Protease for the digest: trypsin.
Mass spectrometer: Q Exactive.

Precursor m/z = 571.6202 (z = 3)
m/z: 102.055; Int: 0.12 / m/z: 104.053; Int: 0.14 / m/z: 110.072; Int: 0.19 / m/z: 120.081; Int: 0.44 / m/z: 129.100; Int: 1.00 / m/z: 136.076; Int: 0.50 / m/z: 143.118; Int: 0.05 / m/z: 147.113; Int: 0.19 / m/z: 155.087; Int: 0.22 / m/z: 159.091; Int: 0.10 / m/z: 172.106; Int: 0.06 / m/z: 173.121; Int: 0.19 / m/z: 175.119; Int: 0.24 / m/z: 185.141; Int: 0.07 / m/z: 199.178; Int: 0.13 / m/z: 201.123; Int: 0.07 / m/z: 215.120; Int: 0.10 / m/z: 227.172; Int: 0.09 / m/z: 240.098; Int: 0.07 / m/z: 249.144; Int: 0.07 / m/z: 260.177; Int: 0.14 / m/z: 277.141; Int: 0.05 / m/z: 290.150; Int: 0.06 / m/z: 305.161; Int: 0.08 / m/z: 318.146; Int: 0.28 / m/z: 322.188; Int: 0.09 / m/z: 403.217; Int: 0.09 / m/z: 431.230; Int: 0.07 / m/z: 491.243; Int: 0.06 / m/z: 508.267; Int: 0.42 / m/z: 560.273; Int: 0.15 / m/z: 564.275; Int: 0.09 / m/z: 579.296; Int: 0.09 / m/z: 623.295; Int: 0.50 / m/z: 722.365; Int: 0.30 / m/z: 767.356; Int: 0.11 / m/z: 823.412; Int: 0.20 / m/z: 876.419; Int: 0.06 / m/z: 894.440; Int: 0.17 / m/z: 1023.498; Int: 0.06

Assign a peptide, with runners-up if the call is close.
MKPGYLEATVDWFR [0.99]

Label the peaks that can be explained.
175.119 is y1 | 322.188 is y2 | 508.267 is y3 | 623.295 is y4 | 722.365 is y5 | 823.412 is y6 | 894.440 is y7 | 1023.498 is y8 | 305.161 is y2-NH3 | 491.243 is y3-NH3 | 560.273 is y9-NH3++ | 201.123 is int. TV | 318.146 is int. PGY | 431.230 is int. PGYL | 102.055 is imm E | 104.053 is imm M | 120.081 is imm F | 136.076 is imm Y | 159.091 is imm W

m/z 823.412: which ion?
The ion at m/z 823.412 is y6, corresponding to the last 6 residues (TVDWFR), charge 1+.

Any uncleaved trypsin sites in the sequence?
Zero missed sites.

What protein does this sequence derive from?
inorganic diphosphatase (PPA1, A0A8V0ZLD1), residues 180 to 193.

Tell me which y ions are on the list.
y1, y2, y3, y4, y5, y6, y7 and y8.